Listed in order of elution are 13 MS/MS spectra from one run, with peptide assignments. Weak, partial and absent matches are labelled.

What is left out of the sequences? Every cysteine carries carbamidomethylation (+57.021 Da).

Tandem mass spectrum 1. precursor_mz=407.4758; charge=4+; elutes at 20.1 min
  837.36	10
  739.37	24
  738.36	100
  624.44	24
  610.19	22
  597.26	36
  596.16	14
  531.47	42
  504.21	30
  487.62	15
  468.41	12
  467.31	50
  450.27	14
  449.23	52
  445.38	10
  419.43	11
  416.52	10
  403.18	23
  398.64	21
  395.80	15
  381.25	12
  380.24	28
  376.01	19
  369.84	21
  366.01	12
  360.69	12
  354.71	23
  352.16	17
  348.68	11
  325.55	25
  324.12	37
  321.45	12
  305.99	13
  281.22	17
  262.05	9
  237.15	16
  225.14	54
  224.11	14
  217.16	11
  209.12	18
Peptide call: QIGVS[-18.0106]VSHVPHSNRK
Assignment confidence: likely
Annotation: {"209.12": "y3++", "504.21": "y4", "321.45": "y5++", "738.36": "y6", "837.36": "y7", "419.43": "y7++", "531.47": "y9++", "354.71": "y9+++", "467.31": "b5", "395.80": "b8++", "445.38": "b9++", "224.11": "b2-H2O", "281.22": "b3-H2O", "380.24": "b4-H2O", "449.23": "b5-H2O", "403.18": "p-H2O++++", "468.41": "b5 iso1", "739.37": "y6 iso1"}

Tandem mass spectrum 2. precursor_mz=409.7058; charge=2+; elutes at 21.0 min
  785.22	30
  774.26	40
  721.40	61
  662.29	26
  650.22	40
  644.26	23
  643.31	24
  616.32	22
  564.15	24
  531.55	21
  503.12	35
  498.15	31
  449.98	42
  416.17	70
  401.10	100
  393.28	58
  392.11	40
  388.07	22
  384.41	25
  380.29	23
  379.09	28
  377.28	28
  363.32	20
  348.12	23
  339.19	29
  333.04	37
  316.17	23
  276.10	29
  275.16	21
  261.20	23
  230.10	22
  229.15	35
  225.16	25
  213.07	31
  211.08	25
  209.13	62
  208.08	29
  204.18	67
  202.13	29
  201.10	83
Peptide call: PAFSPDGK
Assignment confidence: confident
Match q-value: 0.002
Order not shown by the fragments: P5-D6, G7-K8
Annotation: {"204.18": "y2", "416.17": "y4", "503.12": "y5", "650.22": "y6", "721.40": "y7", "316.17": "b3", "401.10": "p-H2O++"}

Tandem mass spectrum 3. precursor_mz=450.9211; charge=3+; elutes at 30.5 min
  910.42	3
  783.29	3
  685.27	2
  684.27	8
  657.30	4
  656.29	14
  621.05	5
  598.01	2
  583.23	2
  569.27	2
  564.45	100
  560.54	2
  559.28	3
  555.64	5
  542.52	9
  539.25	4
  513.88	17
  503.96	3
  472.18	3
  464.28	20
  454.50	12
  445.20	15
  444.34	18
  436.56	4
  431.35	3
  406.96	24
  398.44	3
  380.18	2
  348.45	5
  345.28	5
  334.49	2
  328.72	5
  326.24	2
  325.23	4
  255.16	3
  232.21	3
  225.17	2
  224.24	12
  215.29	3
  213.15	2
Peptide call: unknown

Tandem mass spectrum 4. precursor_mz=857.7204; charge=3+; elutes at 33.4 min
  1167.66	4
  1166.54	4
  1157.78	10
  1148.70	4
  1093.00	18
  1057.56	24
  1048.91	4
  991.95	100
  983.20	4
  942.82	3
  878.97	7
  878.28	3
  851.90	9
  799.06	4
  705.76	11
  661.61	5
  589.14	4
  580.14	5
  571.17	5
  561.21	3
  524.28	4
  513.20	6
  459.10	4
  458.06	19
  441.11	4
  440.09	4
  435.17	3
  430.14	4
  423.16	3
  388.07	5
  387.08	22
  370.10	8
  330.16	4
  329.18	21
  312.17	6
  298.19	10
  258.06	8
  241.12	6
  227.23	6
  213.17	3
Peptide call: CPEAMPECGESRPQLQ[+0.9840]EIEPGR
Assignment confidence: likely
Other contenders: CPEAMPECGESRPQ[+0.9840]LQEIEPGR (unlikely)
Annotation (first sequence): {"329.18": "y3", "705.76": "y12++", "799.06": "y14++", "878.97": "y15++", "991.95": "y17++", "1093.00": "y19++", "1157.78": "y20++", "258.06": "b2", "387.08": "b3", "458.06": "b4", "589.14": "b5", "312.17": "y3-NH3", "430.14": "a4", "1057.56": "y18++ or b18++", "851.90": "p-H2O+++", "388.07": "b3 iso1", "459.10": "b4 iso1"}

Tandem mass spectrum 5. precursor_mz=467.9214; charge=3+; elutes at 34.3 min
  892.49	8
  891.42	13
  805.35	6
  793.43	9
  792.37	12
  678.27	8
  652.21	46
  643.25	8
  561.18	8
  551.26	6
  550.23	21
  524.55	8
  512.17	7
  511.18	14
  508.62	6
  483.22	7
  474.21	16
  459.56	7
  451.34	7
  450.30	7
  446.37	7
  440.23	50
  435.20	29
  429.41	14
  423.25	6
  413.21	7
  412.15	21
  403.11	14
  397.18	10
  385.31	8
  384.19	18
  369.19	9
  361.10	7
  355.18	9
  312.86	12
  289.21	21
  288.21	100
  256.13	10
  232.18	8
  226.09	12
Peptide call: VGT[-18.0106]DGVVNKFDIR
Assignment confidence: possible
Other contenders: VGTD[-18.0106]GVVNKFDIR (unlikely)
Annotation (first sequence): {"288.21": "y2", "403.11": "y3", "550.23": "y4", "678.27": "y5", "792.37": "y6", "397.18": "y6++", "891.42": "y7", "446.37": "y7++", "524.55": "y9++", "652.21": "y12++", "435.20": "y12+++", "355.18": "b4", "412.15": "b5", "511.18": "b6", "256.13": "b6++", "413.21": "b5 iso1", "551.26": "y4 iso1", "892.49": "y7 iso1"}

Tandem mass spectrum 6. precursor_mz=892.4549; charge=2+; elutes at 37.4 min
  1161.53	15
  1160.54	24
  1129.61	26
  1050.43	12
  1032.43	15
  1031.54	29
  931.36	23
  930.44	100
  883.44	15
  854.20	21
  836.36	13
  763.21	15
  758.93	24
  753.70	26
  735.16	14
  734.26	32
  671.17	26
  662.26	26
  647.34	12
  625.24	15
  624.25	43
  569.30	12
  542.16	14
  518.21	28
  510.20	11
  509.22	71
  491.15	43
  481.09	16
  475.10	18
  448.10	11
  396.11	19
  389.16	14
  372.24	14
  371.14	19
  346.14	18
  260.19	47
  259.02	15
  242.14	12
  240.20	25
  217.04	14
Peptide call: N[-17.0265]GIKLDETPVSEEELK
Assignment confidence: likely
Annotation: {"260.19": "y2", "389.16": "y3", "518.21": "y4", "647.34": "y5", "734.26": "y6", "930.44": "y8", "1031.54": "y9", "1160.54": "y10", "758.93": "y13++", "396.11": "b4", "509.22": "b5", "624.25": "b6", "1050.43": "b10", "569.30": "b11++", "242.14": "y2-H2O", "371.14": "y3-H2O", "491.15": "b5-H2O", "836.36": "b8-H2O", "240.20": "a3", "883.44": "p-H2O++", "510.20": "b5 iso1", "625.24": "b6 iso1", "735.16": "y6 iso1", "931.36": "y8 iso1", "1161.53": "y10 iso1"}

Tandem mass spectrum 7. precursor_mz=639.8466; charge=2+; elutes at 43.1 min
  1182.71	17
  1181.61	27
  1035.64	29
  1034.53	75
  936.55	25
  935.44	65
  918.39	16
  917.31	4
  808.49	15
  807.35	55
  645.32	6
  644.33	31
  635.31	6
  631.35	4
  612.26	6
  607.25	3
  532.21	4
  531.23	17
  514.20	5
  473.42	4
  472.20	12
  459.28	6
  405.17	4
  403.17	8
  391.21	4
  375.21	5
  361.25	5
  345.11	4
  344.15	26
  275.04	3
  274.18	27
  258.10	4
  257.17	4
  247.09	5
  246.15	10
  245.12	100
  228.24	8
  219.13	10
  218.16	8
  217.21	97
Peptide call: PFVQYLQEVR
Assignment confidence: confident
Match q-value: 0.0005
Order not shown by the fragments: V9-R10
Annotation: {"274.18": "y2", "403.17": "y3", "531.23": "y4", "644.33": "y5", "807.35": "y6", "935.44": "y7", "1034.53": "y8", "1181.61": "y9", "245.12": "b2", "344.15": "b3", "472.20": "b4", "635.31": "b5", "257.17": "y2-NH3", "514.20": "y4-NH3", "917.31": "y7-H2O", "918.39": "y7-NH3", "459.28": "y7-H2O++", "217.21": "a2", "607.25": "a5", "532.21": "y4 iso1", "645.32": "y5 iso1", "808.49": "y6 iso1", "936.55": "y7 iso1", "1035.64": "y8 iso1", "1182.71": "y9 iso1"}

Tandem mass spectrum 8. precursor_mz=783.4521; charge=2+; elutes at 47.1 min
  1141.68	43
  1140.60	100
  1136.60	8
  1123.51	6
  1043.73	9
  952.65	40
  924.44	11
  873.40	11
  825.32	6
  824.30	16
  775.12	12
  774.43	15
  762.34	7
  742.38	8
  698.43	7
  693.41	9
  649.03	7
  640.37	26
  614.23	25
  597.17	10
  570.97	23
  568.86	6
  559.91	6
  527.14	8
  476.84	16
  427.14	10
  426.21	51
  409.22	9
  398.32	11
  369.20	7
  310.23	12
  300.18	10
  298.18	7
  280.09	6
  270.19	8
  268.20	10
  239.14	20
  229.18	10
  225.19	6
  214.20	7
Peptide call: VAVRPGLMQPSLAAR
Assignment confidence: confident
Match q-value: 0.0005
Order not shown by the fragments: V1-A2, G6-L7, P10-S11, L12-R15
Annotation: {"614.23": "y6", "742.38": "y7", "873.40": "y8", "1043.73": "y10", "1140.60": "y11", "570.97": "y11++", "649.03": "y12++", "698.43": "y13++", "270.19": "b3", "426.21": "b4", "693.41": "b7", "952.65": "b9", "476.84": "b9++", "1136.60": "b11", "568.86": "b11++", "229.18": "y2-NH3", "300.18": "y3-NH3", "1123.51": "y11-NH3", "409.22": "b4-NH3", "398.32": "a4", "774.43": "p-H2O++", "427.14": "b4 iso1", "1141.68": "y11 iso1"}

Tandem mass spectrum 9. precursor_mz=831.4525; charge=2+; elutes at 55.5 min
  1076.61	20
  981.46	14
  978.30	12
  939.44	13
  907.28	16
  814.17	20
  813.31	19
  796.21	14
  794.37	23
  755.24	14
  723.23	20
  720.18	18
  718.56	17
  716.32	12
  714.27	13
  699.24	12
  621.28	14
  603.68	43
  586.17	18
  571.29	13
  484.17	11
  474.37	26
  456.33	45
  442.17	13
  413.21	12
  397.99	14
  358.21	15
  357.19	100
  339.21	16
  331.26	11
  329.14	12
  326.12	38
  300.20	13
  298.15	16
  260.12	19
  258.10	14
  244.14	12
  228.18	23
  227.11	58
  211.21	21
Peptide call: PEVMEHALALDVPLK
Assignment confidence: confident
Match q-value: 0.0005
Order not shown by the fragments: P1-E2, M4-E5, L14-K15
Annotation: {"260.12": "y2", "357.19": "y3", "456.33": "y4", "571.29": "y5", "939.44": "y9", "1076.61": "y10", "718.56": "y13++", "227.11": "b2", "326.12": "b3", "586.17": "b5", "723.23": "b6", "794.37": "b7", "907.28": "b8", "978.30": "b9", "339.21": "y3-H2O", "298.15": "a3", "603.68": "y11++ or b11++", "358.21": "y3 iso1"}

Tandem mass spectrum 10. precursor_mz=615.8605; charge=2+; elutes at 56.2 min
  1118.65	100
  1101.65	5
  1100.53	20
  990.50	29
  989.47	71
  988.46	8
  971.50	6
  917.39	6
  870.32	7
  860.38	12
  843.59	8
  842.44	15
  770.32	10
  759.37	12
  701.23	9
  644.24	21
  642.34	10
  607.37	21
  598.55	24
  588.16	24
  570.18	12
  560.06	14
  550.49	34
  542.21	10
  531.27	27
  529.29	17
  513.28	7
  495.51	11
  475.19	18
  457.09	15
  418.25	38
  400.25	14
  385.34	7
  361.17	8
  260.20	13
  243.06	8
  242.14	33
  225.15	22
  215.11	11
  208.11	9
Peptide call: LQFT[-18.0106]DILGTIK
Assignment confidence: probable
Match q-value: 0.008
Order not shown by the fragments: L1-Q2, I10-K11
Annotation: {"260.20": "y2", "418.25": "y4", "531.27": "y5", "644.24": "y6", "759.37": "y7", "842.44": "y8", "989.47": "y9", "495.51": "y9++", "870.32": "b8", "400.25": "y4-H2O", "513.28": "y5-H2O", "1100.53": "y10-NH3", "550.49": "y10-H2O++", "225.15": "b2-NH3", "570.18": "b5-NH3", "242.14": "b2 or y2-H2O", "361.17": "y3 or a3", "843.59": "y8 iso1", "990.50": "y9 iso1", "1101.65": "y10-NH3 iso1"}

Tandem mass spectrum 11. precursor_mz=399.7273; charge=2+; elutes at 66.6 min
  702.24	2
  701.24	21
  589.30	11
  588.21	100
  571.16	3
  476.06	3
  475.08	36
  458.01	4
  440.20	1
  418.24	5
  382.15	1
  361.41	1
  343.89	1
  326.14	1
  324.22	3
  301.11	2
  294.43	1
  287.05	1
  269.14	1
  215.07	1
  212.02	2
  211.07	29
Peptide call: PIIGGGER
Assignment confidence: confident
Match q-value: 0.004
Order not shown by the fragments: G5-R8
Annotation: {"418.24": "y4", "475.08": "y5", "588.21": "y6", "701.24": "y7", "211.07": "b2", "324.22": "b3", "458.01": "y5-NH3", "571.16": "y6-NH3", "476.06": "y5 iso1", "589.30": "y6 iso1", "702.24": "y7 iso1"}

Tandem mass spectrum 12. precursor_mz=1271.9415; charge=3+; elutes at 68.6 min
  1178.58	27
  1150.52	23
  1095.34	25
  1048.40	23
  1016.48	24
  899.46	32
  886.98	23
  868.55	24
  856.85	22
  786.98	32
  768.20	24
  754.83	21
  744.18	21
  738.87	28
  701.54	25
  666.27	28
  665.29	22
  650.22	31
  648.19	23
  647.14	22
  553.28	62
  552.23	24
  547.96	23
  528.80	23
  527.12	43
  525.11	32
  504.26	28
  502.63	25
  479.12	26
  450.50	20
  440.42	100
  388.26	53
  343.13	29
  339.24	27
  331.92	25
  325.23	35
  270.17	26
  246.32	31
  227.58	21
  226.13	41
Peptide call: DTDFSVSNLDELPQVDIIYGYQNDGSYLFDAAVK with an M+2 precursor
Assignment confidence: possible
Annotation: {"246.32": "y2", "388.26": "y4", "650.22": "y6", "331.92": "b3", "479.12": "b4", "665.29": "b6", "647.14": "b6-H2O", "547.96": "b10++ or b5-H2O"}

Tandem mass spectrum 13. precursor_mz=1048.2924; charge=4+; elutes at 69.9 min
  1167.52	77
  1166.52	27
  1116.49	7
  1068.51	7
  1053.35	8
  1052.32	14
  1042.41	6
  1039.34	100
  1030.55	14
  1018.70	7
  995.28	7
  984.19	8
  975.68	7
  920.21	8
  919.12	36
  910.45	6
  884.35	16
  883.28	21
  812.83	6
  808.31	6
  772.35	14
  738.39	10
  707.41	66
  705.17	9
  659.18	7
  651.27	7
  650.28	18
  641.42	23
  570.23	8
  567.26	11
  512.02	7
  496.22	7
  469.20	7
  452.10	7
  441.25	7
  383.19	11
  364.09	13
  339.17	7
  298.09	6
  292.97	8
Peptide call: LANGIADDMLTTTLLAATAPVWIAPAMNVHMYDHPAVKR with an M+1 precursor
Assignment confidence: probable
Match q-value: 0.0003
Order not shown by the fragments: L1-I5, A6-A19, P20-V21, A24-H30, M31-D33, P35-R39
Annotation: {"570.23": "y5", "707.41": "y6", "1116.49": "y9", "919.12": "y16++", "975.68": "y17++", "1068.51": "y18++", "1166.52": "y20++", "469.20": "b5", "339.17": "b4-NH3", "1018.70": "b21-H2O++", "441.25": "a5"}

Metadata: The sample was obtained from Bacillus subtilis subsp. subtilis NCIB 3610 = ATCC 6051 = DSM 10. Experimental condition: strain: NCIB 3610; material: pellicle biofilm cells; time: 32 h. Cleaved with trypsin. Acquired with HCD fragmentation. Expect fragment mass errors of up to 0.5 m/z.